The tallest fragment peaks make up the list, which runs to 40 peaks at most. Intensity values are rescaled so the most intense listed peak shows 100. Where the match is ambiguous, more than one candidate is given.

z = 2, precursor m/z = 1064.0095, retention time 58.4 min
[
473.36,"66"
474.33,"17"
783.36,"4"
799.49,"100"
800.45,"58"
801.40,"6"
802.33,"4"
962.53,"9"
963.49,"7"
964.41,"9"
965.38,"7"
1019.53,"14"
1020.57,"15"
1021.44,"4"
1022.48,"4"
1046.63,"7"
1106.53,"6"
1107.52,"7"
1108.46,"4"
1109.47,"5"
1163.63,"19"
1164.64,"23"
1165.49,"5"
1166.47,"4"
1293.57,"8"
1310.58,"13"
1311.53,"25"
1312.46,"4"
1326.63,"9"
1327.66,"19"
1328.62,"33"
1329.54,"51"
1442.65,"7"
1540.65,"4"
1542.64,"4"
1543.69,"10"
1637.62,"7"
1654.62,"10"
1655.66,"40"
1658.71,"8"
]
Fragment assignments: 473.36 y(2), 474.33 y(2) iso1, 783.36 b(7)-H2O, 799.49 y(5), 800.45 y(5) iso1, 801.40 b(7), 802.33 b(7) iso1, 962.53 y(6), 964.41 b(8), 965.38 b(8) iso1, 1019.53 y(7), 1021.44 b(9), 1106.53 y(8), 1108.46 b(10), 1163.63 y(9), 1165.49 b(11), 1166.47 b(11) iso1, 1310.58 b(12)-H2O, 1311.53 b(12)-NH3, 1312.46 b(12)-NH3 iso1, 1326.63 y(10), 1328.62 b(12), 1542.64 y(12), 1637.62 b(15)-NH3, 1654.62 b(15)
ID: LQDLDTDYGSGYPNDPK(tmt) (prob. 0.99)
Modifications: a TMT 6/10/11-plex tag on K17 | Formula: C90[13C]4H140N21[15N]O34 | Calculated mass: 2126.0007 Da | Explained intensity: 67% | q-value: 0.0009 | Species: Homo sapiens | Neutral mass: 2126.004 Da

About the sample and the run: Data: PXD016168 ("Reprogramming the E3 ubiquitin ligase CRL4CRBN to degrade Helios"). Sample organism: Homo sapiens. Experimental condition: run type: fraction series; strain: Jurkat; material: cells; health: T-cell acute lymphoblastic leukemia cell line; time: 4 hours; tmt channels: vehicle (DMSO) x3, ALV1 1 µM, ALV2 1 µM; fraction: 2. Protease: trypsin. Instrument used: Orbitrap Fusion Lumos. Fragmentation used: CID. The fragment scans are low resolution (about ±0.5 m/z).